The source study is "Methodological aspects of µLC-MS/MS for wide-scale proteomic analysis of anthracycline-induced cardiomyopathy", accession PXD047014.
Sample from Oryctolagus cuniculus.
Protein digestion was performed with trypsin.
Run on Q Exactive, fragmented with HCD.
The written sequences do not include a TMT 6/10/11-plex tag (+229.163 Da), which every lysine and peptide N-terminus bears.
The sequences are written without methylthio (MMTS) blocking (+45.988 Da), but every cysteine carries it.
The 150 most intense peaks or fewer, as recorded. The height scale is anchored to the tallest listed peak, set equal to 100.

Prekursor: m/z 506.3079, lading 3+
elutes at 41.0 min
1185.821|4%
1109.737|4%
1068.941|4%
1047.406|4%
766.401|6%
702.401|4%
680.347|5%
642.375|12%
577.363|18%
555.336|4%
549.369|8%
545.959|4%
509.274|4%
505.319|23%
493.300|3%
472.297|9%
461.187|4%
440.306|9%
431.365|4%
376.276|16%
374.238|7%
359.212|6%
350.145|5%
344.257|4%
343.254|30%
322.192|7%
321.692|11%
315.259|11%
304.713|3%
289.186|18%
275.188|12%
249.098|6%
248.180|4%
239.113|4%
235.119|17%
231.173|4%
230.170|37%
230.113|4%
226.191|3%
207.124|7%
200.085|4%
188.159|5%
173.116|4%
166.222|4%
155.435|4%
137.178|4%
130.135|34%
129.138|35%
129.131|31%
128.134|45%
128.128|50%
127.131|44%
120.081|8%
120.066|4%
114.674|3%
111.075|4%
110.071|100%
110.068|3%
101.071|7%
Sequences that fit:
1) LPHLGQHEK - 90%
Elemental formula: C63[13C]8H115N17[15N]2O17
Share of listed intensity explained: 77%
Bonds covered: 6 of 8
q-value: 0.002
From protein: Creatine kinase B-type (CKB, P00567)
Position in protein: 299-307
Taxon: Oryctolagus cuniculus
Observed mass: 1515.902 Da
Order not shown by the fragments: L4-G5, H7-E8
Annotated peaks: 101.071: Q immonium | 110.071: H immonium | 111.075: H immonium iso1 | 127.131: tag reporter | 128.128: tag reporter | 128.134: tag reporter | 129.131: tag reporter | 129.138: tag reporter | 130.135: tag reporter | 207.124: internal PH-CO | 230.170: intact tag | 231.173: intact tag iso1 | 235.119: internal PH | 289.186: b3²⁺ | 315.259: a1 | 321.692: y3²⁺ | 322.192: y3²⁺ iso1 | 343.254: b1 | 344.257: b1 iso1 | 374.238: b5²⁺ | 376.276: y1 | 440.306: b2 | 549.369: a3 | 577.363: b3 | 642.375: y3